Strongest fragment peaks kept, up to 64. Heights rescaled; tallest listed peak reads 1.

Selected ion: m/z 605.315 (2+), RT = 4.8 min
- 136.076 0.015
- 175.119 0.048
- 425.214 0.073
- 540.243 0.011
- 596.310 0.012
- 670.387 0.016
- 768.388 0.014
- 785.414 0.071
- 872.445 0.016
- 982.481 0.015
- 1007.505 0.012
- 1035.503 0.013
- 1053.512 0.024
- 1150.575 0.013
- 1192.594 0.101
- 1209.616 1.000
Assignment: RATVLEDSYR, 99%
Modified residues: none | Chemical formula: C51H84N16O18 | Explained intensity: 91% | Bond coverage: 6 of 9 | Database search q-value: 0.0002 | Observed mass: 1208.615 Da | Residues whose order the peaks leave open: T3-E6
Annotated peaks: 175.119 [y1] | 425.214 [y3] | 540.243 [y4] | 982.481 [y8] | 1053.512 [y9] | 670.387 [b6] | 785.414 [b7] | 872.445 [b8] | 1035.503 [b9] | 768.388 [b7-NH3] | 596.310 [p-H2O++] | 1209.616 [p] | 136.076 [imm(Y)]

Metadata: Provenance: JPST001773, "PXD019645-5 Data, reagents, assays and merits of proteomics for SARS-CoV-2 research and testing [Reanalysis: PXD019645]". Protease: trypsin. What were the spectra measured on? Orbitrap Fusion Lumos.